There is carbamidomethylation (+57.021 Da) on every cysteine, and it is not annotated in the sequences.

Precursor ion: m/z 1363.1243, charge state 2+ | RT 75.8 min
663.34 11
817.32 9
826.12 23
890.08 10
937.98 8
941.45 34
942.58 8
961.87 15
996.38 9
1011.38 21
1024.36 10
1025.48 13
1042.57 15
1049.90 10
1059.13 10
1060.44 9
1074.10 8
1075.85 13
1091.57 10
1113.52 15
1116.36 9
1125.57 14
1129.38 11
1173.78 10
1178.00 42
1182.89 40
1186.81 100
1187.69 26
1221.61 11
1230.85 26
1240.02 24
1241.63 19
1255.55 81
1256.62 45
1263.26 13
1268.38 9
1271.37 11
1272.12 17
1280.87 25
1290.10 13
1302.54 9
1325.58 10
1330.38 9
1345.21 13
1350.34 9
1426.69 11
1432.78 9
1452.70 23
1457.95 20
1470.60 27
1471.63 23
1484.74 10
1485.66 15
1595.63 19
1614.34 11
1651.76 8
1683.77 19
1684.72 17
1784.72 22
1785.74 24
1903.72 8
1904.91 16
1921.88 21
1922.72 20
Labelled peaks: 1255.55 (y10), 1484.74 (y12), 1683.77 (y14), 1784.72 (y15), 1921.88 (y16), 1182.89 (y20 2+), 1240.02 (y21 2+), 941.45 (b8), 1042.57 (b9), 1113.52 (b10), 1241.63 (b11), 1470.60 (b13), 1186.81 (b20 2+), 1903.72 (y16-H2O), 1325.58 (b12-NH3), 1452.70 (b13-H2O), 942.58 (b8 isotope), 1256.62 (y10 isotope), 1471.63 (b13 isotope), 1684.72 (y14 isotope), 1785.74 (y15 isotope), 1922.72 (y16 isotope)
Top hit: FVDDVEVHTAQTQPREEQFN(+0.98)STF
Confidence in the match: 0.50
Next best: FVDDVEVHTAQTQPREEQ(+0.98)FNSTF, 0.40

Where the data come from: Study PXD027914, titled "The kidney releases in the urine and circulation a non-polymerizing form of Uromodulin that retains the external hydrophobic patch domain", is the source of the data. The sample is from Homo sapiens. Sample conditions: method: Orbitrap Fusion Lumos, chymotrypsin digest, CID. Proteins were subjected to digestion with chymotrypsin. Peptides were fragmented with CID. The fragment scans are low resolution (about ±0.5 m/z).